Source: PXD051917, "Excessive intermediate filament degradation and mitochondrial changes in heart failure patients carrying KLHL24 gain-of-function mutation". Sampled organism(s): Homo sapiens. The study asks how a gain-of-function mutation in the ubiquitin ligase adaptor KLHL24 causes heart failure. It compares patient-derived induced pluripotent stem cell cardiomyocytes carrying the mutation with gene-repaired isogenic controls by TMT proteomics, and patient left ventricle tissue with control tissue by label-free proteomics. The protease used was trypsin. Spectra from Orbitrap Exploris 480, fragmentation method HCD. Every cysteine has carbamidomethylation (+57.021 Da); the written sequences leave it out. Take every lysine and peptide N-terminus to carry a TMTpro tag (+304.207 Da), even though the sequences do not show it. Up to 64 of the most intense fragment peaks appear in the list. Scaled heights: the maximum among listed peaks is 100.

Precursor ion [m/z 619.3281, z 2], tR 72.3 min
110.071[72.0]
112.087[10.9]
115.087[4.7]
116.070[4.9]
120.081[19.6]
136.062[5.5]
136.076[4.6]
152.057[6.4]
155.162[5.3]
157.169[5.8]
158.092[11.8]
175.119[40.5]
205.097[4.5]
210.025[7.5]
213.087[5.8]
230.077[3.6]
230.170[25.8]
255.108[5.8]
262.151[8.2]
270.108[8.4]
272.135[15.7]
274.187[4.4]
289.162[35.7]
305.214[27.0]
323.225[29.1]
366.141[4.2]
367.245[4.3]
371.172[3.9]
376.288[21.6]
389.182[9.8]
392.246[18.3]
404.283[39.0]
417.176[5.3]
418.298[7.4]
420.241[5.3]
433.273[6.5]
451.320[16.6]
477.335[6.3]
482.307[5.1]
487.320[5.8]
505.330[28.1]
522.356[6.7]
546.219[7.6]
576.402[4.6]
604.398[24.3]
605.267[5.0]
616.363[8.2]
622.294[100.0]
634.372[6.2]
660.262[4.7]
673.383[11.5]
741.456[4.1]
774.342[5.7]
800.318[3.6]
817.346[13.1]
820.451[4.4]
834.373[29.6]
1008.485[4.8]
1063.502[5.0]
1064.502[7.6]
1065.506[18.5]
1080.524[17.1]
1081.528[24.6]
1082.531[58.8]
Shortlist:
* VPDGFENR: 0.99
Modifications: only the fixed ones | Elemental formula: C48[13C]7H85N13[15N]2O17 | Monoisotopic mass: 1236.6423 Da | Precursor error: -0.6 ppm | Explained intensity: 45% | Cleavages seen: 6 of 7 | Source protein: DNA-directed RNA polymerase III subunit RPC1 (POLR3A, O14802) | Residues: 809-816 | Precursor neutral mass: 1236.642 Da
Peak assignments: {"112.087": "immonium R-17", "120.081": "immonium F", "158.092": "y1-17", "175.119": "y1", "270.108": "PDG internal", "272.135": "y2-17", "289.162": "y2", "305.214": "tag ion", "376.288": "a1", "404.283": "b1", "417.176": "PDGF internal", "546.219": "PDGFE internal", "605.267": "y5-17", "616.363": "b3", "622.294": "y5", "660.262": "PDGFEN internal", "673.383": "b4", "817.346": "y7-17", "820.451": "b5", "834.373": "y7"}